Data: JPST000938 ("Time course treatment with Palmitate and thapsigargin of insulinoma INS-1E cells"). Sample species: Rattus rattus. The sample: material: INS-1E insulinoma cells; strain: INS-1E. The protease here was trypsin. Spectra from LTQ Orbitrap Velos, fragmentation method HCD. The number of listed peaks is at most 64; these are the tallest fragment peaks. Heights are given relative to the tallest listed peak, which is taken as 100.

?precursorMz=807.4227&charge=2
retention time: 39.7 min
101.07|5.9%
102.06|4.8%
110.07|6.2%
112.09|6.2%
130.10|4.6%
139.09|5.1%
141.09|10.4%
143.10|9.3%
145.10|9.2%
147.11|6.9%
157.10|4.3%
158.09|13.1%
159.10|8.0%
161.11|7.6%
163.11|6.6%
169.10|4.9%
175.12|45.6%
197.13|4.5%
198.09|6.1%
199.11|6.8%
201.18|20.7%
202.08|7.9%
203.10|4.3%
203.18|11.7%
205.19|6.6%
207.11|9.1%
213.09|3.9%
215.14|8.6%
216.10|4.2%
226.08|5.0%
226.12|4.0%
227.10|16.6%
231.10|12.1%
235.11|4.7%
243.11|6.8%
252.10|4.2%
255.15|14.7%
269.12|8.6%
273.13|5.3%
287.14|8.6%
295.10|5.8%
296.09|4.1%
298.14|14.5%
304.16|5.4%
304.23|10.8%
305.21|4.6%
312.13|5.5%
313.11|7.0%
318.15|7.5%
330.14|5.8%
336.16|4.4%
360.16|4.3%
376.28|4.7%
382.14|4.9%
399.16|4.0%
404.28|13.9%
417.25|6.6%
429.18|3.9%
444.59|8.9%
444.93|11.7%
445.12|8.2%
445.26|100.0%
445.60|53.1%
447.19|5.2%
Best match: [iTRAQ8plex]-VSNQSFTEIER (0.90)
Modifications: an iTRAQ 8-plex tag on the N-terminus | Elemental formula: C62[13C]7H112N19[15N]O24 | Share of listed intensity explained: 18% | Bond coverage: 4 of 10 | Residues whose order the peaks leave open: S2-E8
Annotation:
immonium Q: 101.07
immonium E: 102.06
immonium R-NH3: 112.09
y1-NH3: 158.09
y1: 175.12
y2-NH3: 287.14
y2: 304.16
tag ion: 305.21
a1: 376.28
b1: 404.28
y3: 417.25